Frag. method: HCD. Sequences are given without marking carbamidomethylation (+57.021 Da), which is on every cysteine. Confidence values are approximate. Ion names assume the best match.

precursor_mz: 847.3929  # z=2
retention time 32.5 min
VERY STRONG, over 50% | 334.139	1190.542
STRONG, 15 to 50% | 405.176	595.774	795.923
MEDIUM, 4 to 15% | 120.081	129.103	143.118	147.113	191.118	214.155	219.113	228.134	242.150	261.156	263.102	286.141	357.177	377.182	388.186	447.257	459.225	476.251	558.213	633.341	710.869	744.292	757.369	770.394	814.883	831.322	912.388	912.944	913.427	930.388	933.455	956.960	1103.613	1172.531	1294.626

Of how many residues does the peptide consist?
15 residues in total.

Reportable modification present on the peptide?
No, none.

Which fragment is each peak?
y1 at 147.113; y3 at 261.156; y5 at 447.257; y6 at 633.341; y7 at 770.394; y8 at 933.455; y10 at 1190.542; y10(2+) at 595.774; b2 at 219.113; b3 at 334.139; b4 at 405.176; y1-18 at 129.103; y10-18 at 1172.531; a2 at 191.118; a4 at 377.182; FD internal at 263.102; DAV internal at 286.141; PCYH internal at 558.213; PCYHW internal at 744.292; PCYHWS internal at 831.322; F immonium at 120.081

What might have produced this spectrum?
AFDAVPCYHWSVGGK (prob. 99%)

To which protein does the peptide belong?
Monofunctional C1-tetrahydrofolate synthase, mitochondrial (MTHFD1L, Q6UB35), residues 822 to 836.

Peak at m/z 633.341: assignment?
m/z 633.341 is identified as y6, representing the last 6 residues (WSVGGK), charge 1+.

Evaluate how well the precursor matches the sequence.
Using the theoretical m/z of 847.3932, one obtains an error of -0.4 ppm.

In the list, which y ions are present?
y1, y3, y5, y6, y7, y8 and y10.